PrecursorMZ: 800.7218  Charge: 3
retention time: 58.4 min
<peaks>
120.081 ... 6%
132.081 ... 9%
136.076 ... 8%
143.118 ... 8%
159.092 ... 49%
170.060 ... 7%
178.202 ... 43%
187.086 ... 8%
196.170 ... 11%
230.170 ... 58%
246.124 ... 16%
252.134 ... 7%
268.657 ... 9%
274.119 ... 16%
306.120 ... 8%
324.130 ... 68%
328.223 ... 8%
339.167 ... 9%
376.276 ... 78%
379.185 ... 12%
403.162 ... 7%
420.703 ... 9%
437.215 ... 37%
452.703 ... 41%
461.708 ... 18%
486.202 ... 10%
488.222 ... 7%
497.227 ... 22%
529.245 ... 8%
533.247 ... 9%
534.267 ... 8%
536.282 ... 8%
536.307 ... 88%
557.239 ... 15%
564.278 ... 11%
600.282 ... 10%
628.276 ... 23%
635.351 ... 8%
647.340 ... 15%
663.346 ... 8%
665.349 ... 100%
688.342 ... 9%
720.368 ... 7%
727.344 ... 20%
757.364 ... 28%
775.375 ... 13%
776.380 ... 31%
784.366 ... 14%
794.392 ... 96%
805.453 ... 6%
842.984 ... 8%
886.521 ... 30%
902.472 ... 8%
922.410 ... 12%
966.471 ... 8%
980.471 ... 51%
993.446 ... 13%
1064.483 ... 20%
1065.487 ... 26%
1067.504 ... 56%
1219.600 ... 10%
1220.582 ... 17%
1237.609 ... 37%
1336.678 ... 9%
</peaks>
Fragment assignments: y1 (376.276), y2 (536.307), y2^2 (268.657), y3 (665.349), y4 (794.392), y5 (980.471), y6 (1067.504), y8 (1237.609), y9 (1336.678), b3 (324.130), b4 (437.215), b5 (534.267), b7 (688.342), b8 (775.375), b9 (922.410), b9^2 (461.708), b10 (993.446), b10^2 (497.227), b11 (1064.483), b13 (1220.582), y3-H2O (647.340), y4-H2O (776.380), y8-H2O (1219.600), b3-H2O (306.120), b8-H2O (757.364), b8-H2O^2 (379.185), b9-H2O^2 (452.703), b10-H2O^2 (488.222), int(SW-CO) (246.124), int(PPG) (252.134), int(SW) (274.119), int(PPGS) (339.167), int(SWE) (403.162), int(PPGSM[+15.9949]) (486.202), int(PPGSM[+15.9949]A) (557.239), Imm-W (159.092), whole tag (230.170), b11 M+1 (1065.487)
Peptide: DAHLPPGSM[+15.9949]AAVGLSWEEC[+57.0215]K[+229.1629]
Certainty: 99%
Modifications: oxidation on M9, carbamidomethylation on C19 and a TMT 6/10/11-plex tag on K20
Chemical formula: C101[13C]4H163N26[15N]O33S2
Bonds covered: 16 of 19
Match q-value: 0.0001
Source protein: Fatty acid synthase (Fasn, P19096)
Position in protein: 612-631
Order taken from the database: D1-H3, P6-G7

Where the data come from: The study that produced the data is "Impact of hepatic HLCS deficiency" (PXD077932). Sample species: Mus musculus. Recorded for this sample: run type: fraction series; material: liver; genotype: Hlcs floxed; time: 24 h fasted; tmt mix: eGFP-injected control and iCre-injected Hlcs liver knockout; fraction: 19. The digesting enzyme was trypsin. MS/MS on Orbitrap Fusion Lumos, fragmentation by HCD.